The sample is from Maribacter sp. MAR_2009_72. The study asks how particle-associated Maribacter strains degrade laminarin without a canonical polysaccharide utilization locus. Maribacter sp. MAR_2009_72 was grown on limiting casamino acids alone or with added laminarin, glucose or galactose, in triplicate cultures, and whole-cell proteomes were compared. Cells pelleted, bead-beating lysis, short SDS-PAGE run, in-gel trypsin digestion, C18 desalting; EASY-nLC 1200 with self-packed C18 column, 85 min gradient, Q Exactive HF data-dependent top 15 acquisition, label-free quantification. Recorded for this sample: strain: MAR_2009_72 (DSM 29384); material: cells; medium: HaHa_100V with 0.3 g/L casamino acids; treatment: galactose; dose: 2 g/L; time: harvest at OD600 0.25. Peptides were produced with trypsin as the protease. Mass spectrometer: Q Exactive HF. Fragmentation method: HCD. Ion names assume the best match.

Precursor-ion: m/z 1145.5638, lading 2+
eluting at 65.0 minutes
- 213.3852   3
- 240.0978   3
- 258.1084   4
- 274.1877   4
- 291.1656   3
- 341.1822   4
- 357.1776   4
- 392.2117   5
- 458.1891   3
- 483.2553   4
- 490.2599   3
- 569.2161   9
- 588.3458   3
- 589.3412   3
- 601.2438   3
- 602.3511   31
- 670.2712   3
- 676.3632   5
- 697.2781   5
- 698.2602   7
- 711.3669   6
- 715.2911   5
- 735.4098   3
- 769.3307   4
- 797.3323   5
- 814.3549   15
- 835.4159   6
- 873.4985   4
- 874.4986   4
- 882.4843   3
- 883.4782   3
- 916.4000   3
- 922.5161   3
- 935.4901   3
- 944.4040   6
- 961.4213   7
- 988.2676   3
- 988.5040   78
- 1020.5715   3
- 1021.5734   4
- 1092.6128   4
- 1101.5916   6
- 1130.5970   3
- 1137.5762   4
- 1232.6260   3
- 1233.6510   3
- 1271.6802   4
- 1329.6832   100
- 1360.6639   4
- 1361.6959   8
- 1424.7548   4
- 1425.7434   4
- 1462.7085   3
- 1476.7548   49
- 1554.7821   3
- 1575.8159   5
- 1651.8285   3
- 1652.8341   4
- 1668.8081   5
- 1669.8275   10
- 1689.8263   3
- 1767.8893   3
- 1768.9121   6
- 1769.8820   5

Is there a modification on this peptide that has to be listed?
No modification to report.

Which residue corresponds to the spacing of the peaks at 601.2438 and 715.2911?
The difference is 114.0473, which corresponds to asparagine (N), residue mass 114.0429.

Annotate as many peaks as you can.
y2 = 274.1877; y4 = 490.2599; y6 = 676.3632; y10 = 988.5040; y11 = 1101.5916; y12 = 1232.6260; y13 = 1329.6832; y14 = 1476.7548; y15 = 1575.8159; b3 = 357.1776; b5 = 601.2438; b6 = 715.2911; b7 = 814.3549; b8 = 961.4213; b6-H2O = 697.2781; b6-NH3 = 698.2602; b7-NH3 = 797.3323; b8-NH3 = 944.4040; internal EQ-H2O = 240.0978; internal EQ = 258.1084; internal EDNV = 458.1891

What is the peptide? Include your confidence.
VEQEDNVFPMIPSGASVSEVR - 90%

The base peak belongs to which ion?
The signal at m/z 1329.6832 is annotated y13: the last 13 residues (PMIPSGASVSEVR), charge 1+.